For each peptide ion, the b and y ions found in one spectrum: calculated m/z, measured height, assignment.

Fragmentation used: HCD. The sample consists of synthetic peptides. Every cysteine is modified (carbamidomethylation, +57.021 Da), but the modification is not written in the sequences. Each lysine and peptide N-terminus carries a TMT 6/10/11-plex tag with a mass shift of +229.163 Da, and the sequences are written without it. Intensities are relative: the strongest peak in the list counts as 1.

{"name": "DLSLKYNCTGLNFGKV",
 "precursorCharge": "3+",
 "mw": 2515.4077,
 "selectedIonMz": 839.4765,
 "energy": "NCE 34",
 "peak_list": [[118.086,0.02,"y1"],[345.197,1.00,"b1"],[458.281,0.31,"b2"],[475.344,0.21,"y2"],[508.331,0.52,"b5++"],[532.366,0.71,"y3"],[545.313,0.45,"b3"],[589.863,0.27,"b6++"],[646.884,0.51,"b7++"],[658.397,0.35,"b4"],[679.434,0.52,"y4"],[726.900,0.41,"b8++"],[777.424,0.21,"b9++"],[793.477,0.52,"y5"],[805.934,0.63,"b10++"],[862.476,0.28,"b11++"],[906.561,0.15,"y6"],[919.498,0.40,"b12++"],[930.016,0.10,"y12++"],[963.582,0.37,"y7"],[986.558,0.09,"y13++"],[993.032,0.13,"b13++"],[1015.655,0.13,"b5"],[1021.543,0.15,"b14++"],[1030.074,0.15,"y14++"],[1064.630,0.27,"y8"],[1086.616,0.22,"y15++"],[1178.719,0.06,"b6"],[1224.661,0.16,"y9"],[1338.704,0.17,"y10"],[1501.767,0.08,"y11"]]}

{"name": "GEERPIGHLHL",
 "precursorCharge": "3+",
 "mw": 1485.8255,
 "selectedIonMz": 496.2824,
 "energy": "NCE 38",
 "peak_list": [[132.102,0.01,"y1"],[269.161,0.30,"y2"],[287.192,0.02,"b1"],[351.193,0.07,"b4++"],[382.245,0.02,"y3"],[416.234,0.09,"b2"],[456.261,0.01,"b6++"],[484.772,0.15,"b7++"],[536.307,0.01,"y9++"],[553.301,1.00,"b8++"],[576.325,0.02,"y5"],[609.843,0.28,"b9++"],[678.373,0.01,"b10++"],[701.378,0.01,"b4"],[786.462,0.01,"y7"],[968.536,0.02,"b7"],[1105.595,0.02,"b8"]]}

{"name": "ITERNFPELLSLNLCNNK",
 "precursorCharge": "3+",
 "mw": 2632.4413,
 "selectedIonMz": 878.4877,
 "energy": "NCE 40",
 "peak_list": [[343.254,0.22,"b1"],[365.226,0.13,"b4++"],[376.276,0.48,"y1"],[382.700,0.01,"y4++"],[422.248,0.12,"b5++"],[444.302,0.09,"b2"],[490.319,0.36,"y2"],[495.782,0.09,"b6++"],[544.309,0.09,"b7++"],[573.345,0.14,"b3"],[604.362,0.46,"y3"],[608.830,1.00,"b8++"],[665.372,0.51,"b9++"],[721.914,0.43,"b10++"],[729.446,0.06,"b4"],[764.392,0.64,"y4"],[765.430,0.60,"b11++"],[821.972,0.10,"b12++"],[843.489,0.09,"b5"],[877.476,0.25,"y5"],[878.993,0.32,"b13++"],[935.535,0.03,"b14++"],[990.557,0.09,"b6"],[991.519,0.30,"y6"],[1015.551,0.02,"b15++"],[1031.059,0.02,"y15++"],[1072.572,0.02,"b16++"],[1104.603,0.10,"y7"],[1129.594,0.02,"b17++"],[1146.104,0.02,"y17++"],[1191.635,0.16,"y8"],[1216.652,0.25,"b8"],[1304.719,0.05,"y9"],[1329.736,0.11,"b9"],[1417.803,0.03,"y10"],[1442.820,0.05,"b10"],[1529.853,0.06,"b11"],[1642.937,0.01,"b12"],[1643.899,0.03,"y12"]]}

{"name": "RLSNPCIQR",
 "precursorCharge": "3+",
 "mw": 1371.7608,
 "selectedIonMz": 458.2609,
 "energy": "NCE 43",
 "peak_list": [[175.119,1.00,"y1"],[193.639,0.24,"b1++"],[250.181,0.04,"b2++"],[293.697,0.09,"b3++"],[303.178,0.23,"y2"],[337.176,0.21,"y5++"],[350.719,0.64,"b4++"],[386.271,0.12,"b1"],[399.245,0.27,"b5++"],[416.262,0.49,"y3"],[479.261,0.47,"b6++"],[499.355,0.03,"b2"],[535.803,0.03,"b7++"],[576.292,0.60,"y4"],[586.387,0.16,"b3"],[599.832,0.05,"b8++"],[673.345,0.60,"y5"],[700.430,0.16,"b4"],[787.388,0.05,"y6"],[874.420,0.07,"y7"],[957.514,0.04,"b6"],[987.504,0.06,"y8"]]}

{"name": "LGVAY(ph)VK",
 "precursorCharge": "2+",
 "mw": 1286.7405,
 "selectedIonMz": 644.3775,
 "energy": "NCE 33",
 "peak_list": [[343.254,1.00,"b1"],[376.276,0.72,"y1"],[400.276,0.53,"b2"],[473.254,0.09,"y6++"],[475.344,0.23,"y2"],[499.344,0.77,"b3"],[570.381,0.28,"b4"],[718.374,0.27,"y3"],[789.411,0.75,"y4"],[813.411,0.28,"b5"],[888.479,0.25,"y5"],[912.479,0.30,"b6"],[945.501,0.97,"y6"]]}

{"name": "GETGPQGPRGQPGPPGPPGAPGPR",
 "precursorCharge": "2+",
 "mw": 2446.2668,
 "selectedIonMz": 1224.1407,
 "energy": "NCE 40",
 "peak_list": [[175.119,0.16,"y1"],[272.172,0.14,"y2"],[287.192,0.15,"b1"],[329.193,0.09,"y3"],[416.234,0.32,"b2"],[426.246,0.62,"y4"],[497.283,0.12,"y5"],[517.282,0.21,"b3"],[574.303,0.46,"b4"],[651.357,0.18,"y7"],[671.356,0.07,"b5"],[724.876,0.18,"b13++"],[748.410,0.39,"y8"],[773.402,0.22,"b14++"],[796.426,0.11,"y17++"],[799.415,0.39,"b6"],[805.432,0.10,"y9"],[824.937,0.14,"y18++"],[850.439,0.35,"b16++"],[856.436,0.29,"b7"],[898.966,0.10,"b17++"],[902.484,0.19,"y10"],[937.493,0.11,"y20++"],[966.003,0.17,"y21++"],[976.003,0.22,"b19++"],[999.537,0.38,"y11"],[1011.521,0.08,"b20++"],[1016.527,0.33,"y22++"],[1056.558,0.13,"y12"],[1109.590,0.09,"b9"],[1137.085,0.07,"b23++"],[1153.611,1.00,"y13"],[1166.612,0.20,"b10"],[1281.670,0.08,"y14"],[1294.670,0.20,"b11"],[1338.691,0.34,"y15"],[1448.744,0.13,"b13"],[1699.871,0.10,"b16"]]}

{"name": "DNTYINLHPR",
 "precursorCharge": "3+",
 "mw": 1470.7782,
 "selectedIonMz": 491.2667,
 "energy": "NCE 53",
 "peak_list": [[175.119,0.61,"y1"],[205.119,0.03,"y3++"],[272.172,0.70,"y2"],[345.197,1.00,"b1"],[409.231,0.11,"y3"],[459.240,0.94,"b2"],[522.315,0.07,"y4"],[560.288,0.59,"b3"],[636.358,0.11,"y5"],[723.351,0.10,"b4"],[749.442,0.02,"y6"],[836.435,0.01,"b5"]]}

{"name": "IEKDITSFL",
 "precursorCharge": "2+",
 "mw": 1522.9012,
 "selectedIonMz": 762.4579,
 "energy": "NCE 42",
 "peak_list": [[132.102,0.01,"y1"],[279.170,0.05,"y2"],[343.254,0.15,"b1"],[472.297,0.25,"b2"],[472.794,1.00,"b4++"],[529.337,0.15,"b5++"],[579.860,0.16,"b6++"],[623.376,0.13,"b7++"],[696.911,0.03,"b8++"],[944.582,0.08,"b4"],[1052.619,0.03,"y7"],[1057.666,0.01,"b5"],[1181.661,0.03,"y8"]]}

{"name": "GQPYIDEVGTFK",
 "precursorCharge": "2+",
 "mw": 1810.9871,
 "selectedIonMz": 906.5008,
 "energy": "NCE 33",
 "peak_list": [[287.192,0.25,"b1"],[376.276,0.30,"y1"],[415.250,1.00,"b2"],[512.303,0.05,"b3"],[523.344,0.21,"y2"],[624.392,0.10,"y3"],[675.366,0.21,"b4"],[681.413,0.42,"y4"],[699.379,0.03,"y10++"],[780.482,0.20,"y5"],[788.450,0.18,"b5"],[903.477,0.41,"b6"],[909.524,0.35,"y6"],[1024.551,0.23,"y7"],[1032.520,0.19,"b7"],[1131.588,0.12,"b8"],[1137.635,0.09,"y8"],[1188.610,0.05,"b9"],[1289.657,0.05,"b10"],[1300.699,0.04,"y9"],[1397.751,0.36,"y10"],[1436.726,0.02,"b11"]]}

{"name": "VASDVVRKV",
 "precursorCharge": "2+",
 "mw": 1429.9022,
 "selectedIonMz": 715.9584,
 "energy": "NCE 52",
 "peak_list": [[329.239,0.45,"b1"],[400.276,0.25,"b2"],[475.344,0.25,"y2"],[487.308,0.07,"b3"],[602.335,1.00,"b4"],[701.403,0.17,"b5"],[730.514,0.10,"y4"],[800.472,0.08,"b6"],[829.582,0.16,"y5"],[1102.678,0.05,"y8"]]}

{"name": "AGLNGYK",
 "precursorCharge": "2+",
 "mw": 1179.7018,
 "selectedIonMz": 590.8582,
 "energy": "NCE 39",
 "peak_list": [[301.207,0.75,"b1"],[358.229,0.52,"b2"],[376.276,0.84,"y1"],[471.313,0.57,"b3"],[539.339,0.29,"y2"],[585.356,0.48,"b4"],[596.361,1.00,"y3"],[642.377,0.28,"b5"],[710.403,0.63,"y4"],[805.441,0.33,"b6"],[880.509,0.66,"y6"]]}

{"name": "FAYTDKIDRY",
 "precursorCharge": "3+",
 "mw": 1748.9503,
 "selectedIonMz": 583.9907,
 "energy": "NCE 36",
 "peak_list": [[182.081,0.18,"y1"],[338.182,0.60,"y2"],[377.239,0.21,"b1"],[448.276,0.30,"b2"],[453.209,0.03,"y3"],[462.279,0.55,"y5++"],[519.793,0.03,"y6++"],[570.317,0.10,"y7++"],[592.839,0.50,"b6++"],[611.339,0.21,"b3"],[649.381,0.24,"b7++"],[651.848,0.11,"y8++"],[687.367,0.27,"y9++"],[706.895,1.00,"b8++"],[712.387,0.09,"b4"],[827.414,0.57,"b5"],[923.551,0.04,"y5"],[1038.578,0.03,"y6"],[1139.626,0.06,"y7"],[1302.689,0.06,"y8"],[1373.726,0.06,"y9"]]}

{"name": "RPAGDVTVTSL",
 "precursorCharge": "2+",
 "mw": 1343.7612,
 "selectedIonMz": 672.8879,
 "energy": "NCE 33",
 "peak_list": [[132.102,0.09,"y1"],[219.134,0.40,"y2"],[320.182,0.18,"y3"],[363.708,0.51,"b5++"],[386.271,0.09,"b1"],[413.243,0.08,"b6++"],[463.766,0.62,"b7++"],[513.301,0.87,"b8++"],[520.298,0.01,"y5"],[563.825,1.00,"b9++"],[607.341,0.52,"b10++"],[611.383,0.01,"b4"],[619.366,0.01,"y6"],[726.410,0.16,"b5"],[825.478,0.07,"b6"],[926.526,0.20,"b7"],[959.504,0.01,"y10"],[1025.594,0.24,"b8"],[1126.642,0.09,"b9"],[1213.674,0.02,"b10"]]}